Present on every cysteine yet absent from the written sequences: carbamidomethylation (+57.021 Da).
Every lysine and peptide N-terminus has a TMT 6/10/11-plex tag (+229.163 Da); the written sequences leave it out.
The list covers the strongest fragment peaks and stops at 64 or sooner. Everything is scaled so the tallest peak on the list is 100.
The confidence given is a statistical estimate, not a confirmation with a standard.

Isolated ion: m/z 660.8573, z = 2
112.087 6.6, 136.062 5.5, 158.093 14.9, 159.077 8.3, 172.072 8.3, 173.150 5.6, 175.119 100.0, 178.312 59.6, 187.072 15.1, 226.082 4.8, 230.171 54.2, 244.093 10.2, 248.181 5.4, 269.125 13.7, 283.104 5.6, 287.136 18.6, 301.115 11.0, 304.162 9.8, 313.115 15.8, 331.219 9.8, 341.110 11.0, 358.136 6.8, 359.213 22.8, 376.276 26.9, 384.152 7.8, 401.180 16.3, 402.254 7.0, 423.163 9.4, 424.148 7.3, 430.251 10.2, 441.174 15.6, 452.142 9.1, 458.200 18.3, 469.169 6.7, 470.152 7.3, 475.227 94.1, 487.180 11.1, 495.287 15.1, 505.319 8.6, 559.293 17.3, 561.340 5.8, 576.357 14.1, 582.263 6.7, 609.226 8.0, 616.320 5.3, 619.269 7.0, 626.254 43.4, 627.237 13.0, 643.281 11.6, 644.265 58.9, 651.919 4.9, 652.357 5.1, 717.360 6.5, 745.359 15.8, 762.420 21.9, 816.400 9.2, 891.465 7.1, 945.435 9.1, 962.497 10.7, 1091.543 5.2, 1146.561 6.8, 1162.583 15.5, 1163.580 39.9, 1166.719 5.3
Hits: {"EAEGEAEK": "99%"}
Modified residues: only the fixed ones | Molecular formula: C50[13C]8H95N11[15N]2O21 | Monoisotopic mass: 1319.6975 Da | Precursor error: +2.0 ppm | Explained intensity: 24% | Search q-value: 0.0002 | Measured neutral mass: 1319.700 Da | Order taken from the database: none
Fragment annotation:
112.087 6.6 "?", 136.062 5.5 "?", 158.093 14.9 "?", 159.077 8.3 "?", 172.072 8.3 "?", 173.150 5.6 "?", 175.119 100.0 "?", 178.312 59.6 "?", 187.072 15.1 "?", 226.082 4.8 "?", 230.171 54.2 "cleaved tag", 244.093 10.2 "?", 248.181 5.4 "?", 269.125 13.7 "?", 283.104 5.6 "?", 287.136 18.6 "?", 301.115 11.0 "?", 304.162 9.8 "?", 313.115 15.8 "?", 331.219 9.8 "a1", 341.110 11.0 "?", 358.136 6.8 "?", 359.213 22.8 "b1", 376.276 26.9 "y1", 384.152 7.8 "?", 401.180 16.3 "?", 402.254 7.0 "a2", 423.163 9.4 "?", 424.148 7.3 "?", 430.251 10.2 "b2", 441.174 15.6 "?", 452.142 9.1 "?", 458.200 18.3 "?", 469.169 6.7 "?", 470.152 7.3 "?", 475.227 94.1 "?", 487.180 11.1 "?", 495.287 15.1 "?", 505.319 8.6 "y2", 559.293 17.3 "b3", 561.340 5.8 "?", 576.357 14.1 "y3", 582.263 6.7 "?", 609.226 8.0 "?", 616.320 5.3 "b4", 619.269 7.0 "?", 626.254 43.4 "?", 627.237 13.0 "?", 643.281 11.6 "?", 644.265 58.9 "?", 651.919 4.9 "?", 652.357 5.1 "?", 717.360 6.5 "a5", 745.359 15.8 "b5", 762.420 21.9 "y5", 816.400 9.2 "b6", 891.465 7.1 "y6", 945.435 9.1 "b7", 962.497 10.7 "y7", 1091.543 5.2 "?", 1146.561 6.8 "?", 1162.583 15.5 "?", 1163.580 39.9 "?", 1166.719 5.3 "?"

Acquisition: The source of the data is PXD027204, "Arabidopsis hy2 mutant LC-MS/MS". Species: Arabidopsis thaliana. Conditions of this sample: strain: Col-4; material: seedlings; genotype: wild type; medium: half-strength Murashige and Skoog, 1% sucrose, agar; fraction: 5. The peptides result from digestion with trypsin. MS/MS on Orbitrap Fusion Lumos, fragmentation by HCD.